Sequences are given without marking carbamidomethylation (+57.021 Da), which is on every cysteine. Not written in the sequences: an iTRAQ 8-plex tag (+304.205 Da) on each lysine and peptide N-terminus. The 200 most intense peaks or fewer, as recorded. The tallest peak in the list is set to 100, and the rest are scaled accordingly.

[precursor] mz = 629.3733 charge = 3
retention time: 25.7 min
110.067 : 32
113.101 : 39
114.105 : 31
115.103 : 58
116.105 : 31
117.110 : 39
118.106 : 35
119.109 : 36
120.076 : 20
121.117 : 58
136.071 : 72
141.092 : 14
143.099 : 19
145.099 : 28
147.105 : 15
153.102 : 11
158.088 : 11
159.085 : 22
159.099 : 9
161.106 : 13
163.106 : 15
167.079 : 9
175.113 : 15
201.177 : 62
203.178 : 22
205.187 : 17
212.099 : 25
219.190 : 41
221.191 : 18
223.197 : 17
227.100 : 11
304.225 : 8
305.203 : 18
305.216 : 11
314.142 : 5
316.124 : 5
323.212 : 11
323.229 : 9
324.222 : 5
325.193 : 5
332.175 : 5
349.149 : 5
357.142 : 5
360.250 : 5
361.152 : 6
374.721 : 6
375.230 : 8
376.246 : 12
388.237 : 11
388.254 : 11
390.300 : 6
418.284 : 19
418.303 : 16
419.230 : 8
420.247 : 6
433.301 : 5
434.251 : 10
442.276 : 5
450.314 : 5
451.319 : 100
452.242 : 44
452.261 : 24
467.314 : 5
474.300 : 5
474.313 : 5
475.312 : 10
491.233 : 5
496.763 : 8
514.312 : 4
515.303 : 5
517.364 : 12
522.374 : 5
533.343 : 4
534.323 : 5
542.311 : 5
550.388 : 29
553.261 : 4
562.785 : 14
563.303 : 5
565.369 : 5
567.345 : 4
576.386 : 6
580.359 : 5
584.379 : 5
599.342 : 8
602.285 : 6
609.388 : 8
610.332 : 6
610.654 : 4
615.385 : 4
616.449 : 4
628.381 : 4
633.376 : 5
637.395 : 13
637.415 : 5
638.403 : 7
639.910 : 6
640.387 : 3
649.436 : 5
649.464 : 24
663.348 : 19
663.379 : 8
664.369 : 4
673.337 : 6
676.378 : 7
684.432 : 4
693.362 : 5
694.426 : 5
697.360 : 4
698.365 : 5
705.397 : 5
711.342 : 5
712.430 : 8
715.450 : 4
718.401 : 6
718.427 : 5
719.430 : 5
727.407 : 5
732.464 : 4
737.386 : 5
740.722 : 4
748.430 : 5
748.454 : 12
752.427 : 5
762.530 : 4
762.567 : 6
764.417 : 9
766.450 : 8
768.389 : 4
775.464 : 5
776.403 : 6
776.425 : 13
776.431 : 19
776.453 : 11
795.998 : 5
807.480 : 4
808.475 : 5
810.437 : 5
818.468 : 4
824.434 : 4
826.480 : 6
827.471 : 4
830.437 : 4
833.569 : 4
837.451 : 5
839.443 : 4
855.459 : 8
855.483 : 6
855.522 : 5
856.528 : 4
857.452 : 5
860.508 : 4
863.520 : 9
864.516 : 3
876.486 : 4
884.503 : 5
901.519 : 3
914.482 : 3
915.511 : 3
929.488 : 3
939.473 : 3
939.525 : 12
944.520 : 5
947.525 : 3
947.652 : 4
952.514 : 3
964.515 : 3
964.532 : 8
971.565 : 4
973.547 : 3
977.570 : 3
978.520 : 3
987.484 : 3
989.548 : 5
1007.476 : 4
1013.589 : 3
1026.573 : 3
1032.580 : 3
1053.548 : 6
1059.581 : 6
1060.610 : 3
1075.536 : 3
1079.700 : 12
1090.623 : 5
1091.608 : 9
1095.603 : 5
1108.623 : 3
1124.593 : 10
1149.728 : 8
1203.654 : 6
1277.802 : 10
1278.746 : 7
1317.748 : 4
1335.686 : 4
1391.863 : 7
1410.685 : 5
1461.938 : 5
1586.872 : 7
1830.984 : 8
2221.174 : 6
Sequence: M[Oxidation]PNIYNALVVK (0.99)
Modified residues: oxidation on M1
Molecular formula: C72[13C]14H144N20[15N]2O22S
Intensity explained: 29%
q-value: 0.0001
Order not fixed by the main ion series: P2-N3
Peak annotations: 451.319 y1+; 550.388 y2+; 649.464 y3+; 762.530 y4+; 833.569 y5+; 474.313 y6++; 452.242 b1+; 663.348 b3+; 776.425 b4+; 1053.548 b6+; 1124.593 b7+; 712.430 b4-CH4SO+; 305.216 whole tag; 113.101 tag reporter; 114.105 tag reporter; 115.103 tag reporter; 116.105 tag reporter; 117.110 tag reporter; 118.106 tag reporter; 119.109 tag reporter; 121.117 tag reporter

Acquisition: The material is from Arachis hypogaea. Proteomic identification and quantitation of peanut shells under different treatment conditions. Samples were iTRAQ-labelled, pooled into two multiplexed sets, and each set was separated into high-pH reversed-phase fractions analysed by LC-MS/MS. Recorded for this sample: run type: fraction series; material: shell; extract: high-pH reversed-phase peptide fraction; itraq channels: mixed treatment conditions. Digestion protease: trypsin. The data come from TripleTOF 5600.